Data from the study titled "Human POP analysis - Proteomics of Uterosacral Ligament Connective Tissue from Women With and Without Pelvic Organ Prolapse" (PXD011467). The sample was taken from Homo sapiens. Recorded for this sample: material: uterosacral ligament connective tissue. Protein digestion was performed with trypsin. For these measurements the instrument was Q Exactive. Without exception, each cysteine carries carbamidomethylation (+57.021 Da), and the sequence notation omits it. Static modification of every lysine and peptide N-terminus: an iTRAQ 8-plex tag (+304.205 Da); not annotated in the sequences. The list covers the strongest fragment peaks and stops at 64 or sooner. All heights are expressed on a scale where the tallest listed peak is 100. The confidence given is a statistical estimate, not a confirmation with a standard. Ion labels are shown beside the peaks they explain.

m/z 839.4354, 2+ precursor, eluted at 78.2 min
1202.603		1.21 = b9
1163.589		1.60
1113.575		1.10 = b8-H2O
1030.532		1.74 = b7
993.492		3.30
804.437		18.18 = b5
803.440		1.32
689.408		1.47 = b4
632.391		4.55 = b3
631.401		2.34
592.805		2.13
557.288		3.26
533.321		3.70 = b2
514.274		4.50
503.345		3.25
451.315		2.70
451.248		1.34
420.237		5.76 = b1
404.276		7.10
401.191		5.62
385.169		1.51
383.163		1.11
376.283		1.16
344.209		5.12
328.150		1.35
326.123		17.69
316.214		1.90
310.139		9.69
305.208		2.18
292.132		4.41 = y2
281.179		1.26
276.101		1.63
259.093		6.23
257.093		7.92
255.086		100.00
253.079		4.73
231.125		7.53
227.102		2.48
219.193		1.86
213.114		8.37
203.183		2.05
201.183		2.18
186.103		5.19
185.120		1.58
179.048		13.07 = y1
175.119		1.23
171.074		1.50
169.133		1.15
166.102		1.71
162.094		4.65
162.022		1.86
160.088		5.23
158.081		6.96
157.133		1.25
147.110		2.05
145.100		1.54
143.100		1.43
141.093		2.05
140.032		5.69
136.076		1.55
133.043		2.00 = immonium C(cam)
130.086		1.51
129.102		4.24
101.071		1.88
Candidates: {"DIVGDPETALALC": 0.99}
Mods: only the fixed ones; Chemical formula: C65[13C]7H120N17[15N]O25S; Precursor mass error: -2.1 ppm; Protein: Isoform 2C2A of Collagen alpha-2(VI) chain (COL6A2, P12110-2); Position in protein: 906-918; Taxon: Homo sapiens; Residues whose order the peaks leave open: P6-E7, T8-A9, L10-A11